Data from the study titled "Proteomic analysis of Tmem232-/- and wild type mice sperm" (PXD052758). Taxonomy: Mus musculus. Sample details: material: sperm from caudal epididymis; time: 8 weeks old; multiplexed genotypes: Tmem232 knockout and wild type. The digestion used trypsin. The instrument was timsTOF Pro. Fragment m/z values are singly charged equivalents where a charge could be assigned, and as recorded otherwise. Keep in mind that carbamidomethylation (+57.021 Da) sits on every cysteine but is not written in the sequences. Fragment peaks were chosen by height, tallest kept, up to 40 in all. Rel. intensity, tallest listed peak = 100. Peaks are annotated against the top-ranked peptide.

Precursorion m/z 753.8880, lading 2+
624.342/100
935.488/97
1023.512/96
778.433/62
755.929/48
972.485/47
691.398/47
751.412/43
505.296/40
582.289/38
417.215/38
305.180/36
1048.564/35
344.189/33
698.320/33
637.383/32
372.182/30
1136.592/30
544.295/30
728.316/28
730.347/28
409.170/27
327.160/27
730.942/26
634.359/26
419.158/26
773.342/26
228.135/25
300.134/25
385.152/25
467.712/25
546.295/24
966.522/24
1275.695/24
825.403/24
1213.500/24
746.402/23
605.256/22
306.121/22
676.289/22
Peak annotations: 751.412 = y7; 935.488 = y9 +PS; 1048.564 = y10 +L; 1275.695 = y13 +LGG; 544.295 = y11-H2O(2+)
Rank 1: ACLGGLPSN(deam)AYAAIK
ID confidence: 50%
Also possible: something unlisted (prob. 50%)